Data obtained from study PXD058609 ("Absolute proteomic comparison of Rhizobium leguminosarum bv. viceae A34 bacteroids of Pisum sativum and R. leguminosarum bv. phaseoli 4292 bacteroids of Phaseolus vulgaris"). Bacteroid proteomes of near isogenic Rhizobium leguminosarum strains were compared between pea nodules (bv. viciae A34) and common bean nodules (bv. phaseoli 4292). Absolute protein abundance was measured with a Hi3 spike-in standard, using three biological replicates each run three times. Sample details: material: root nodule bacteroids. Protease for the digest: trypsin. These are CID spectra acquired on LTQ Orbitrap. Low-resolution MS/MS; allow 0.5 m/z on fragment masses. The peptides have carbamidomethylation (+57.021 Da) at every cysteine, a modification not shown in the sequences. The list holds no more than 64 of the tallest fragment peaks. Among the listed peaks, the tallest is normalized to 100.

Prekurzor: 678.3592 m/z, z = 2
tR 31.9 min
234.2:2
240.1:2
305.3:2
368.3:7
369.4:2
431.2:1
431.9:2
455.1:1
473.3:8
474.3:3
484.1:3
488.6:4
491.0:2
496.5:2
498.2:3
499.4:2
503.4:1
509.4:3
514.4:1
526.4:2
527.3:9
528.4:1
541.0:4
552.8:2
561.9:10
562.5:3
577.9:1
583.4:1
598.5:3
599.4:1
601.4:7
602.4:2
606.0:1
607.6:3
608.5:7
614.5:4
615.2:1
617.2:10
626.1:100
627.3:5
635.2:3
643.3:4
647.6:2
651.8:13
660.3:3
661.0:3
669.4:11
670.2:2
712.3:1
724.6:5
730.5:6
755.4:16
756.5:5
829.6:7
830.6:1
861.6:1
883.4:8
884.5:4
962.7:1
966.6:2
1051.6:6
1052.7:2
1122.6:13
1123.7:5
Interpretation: AGFGGHVEKPAAKS (0.99)
PTMs: none; Calculated monoisotopic mass: 1354.6993 Da; Precursor mass error: +3.3 ppm; Share of listed intensity explained: 70%; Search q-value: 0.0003; Source protein: Decarboxylating 6-phosphogluconate dehydrogenase (gnd, A0A8G2ISE2); Protein positions: 330-343; Protein's organism: Rhizobium leguminosarum; Measured neutral mass: 1354.704 Da
Matched peaks:
y2: 234.2
y5: 473.3
y5 M+1: 474.3
b6-18: 509.4
b6: 527.3
b6 M+1: 528.4
y11^2: 541.0
b12^2: 561.9
y6: 601.4
y6 M+1: 602.4
b7-18: 608.5
y12^2: 614.5
b13^2: 626.1
prec-18^2: 669.4
y7: 730.5
b8: 755.4
b8 M+1: 756.5
y8: 829.6
y8 M+1: 830.6
b9: 883.4
b9 M+1: 884.5
y9: 966.6
b11: 1051.6
b11 M+1: 1052.7
b12: 1122.6
b12 M+1: 1123.7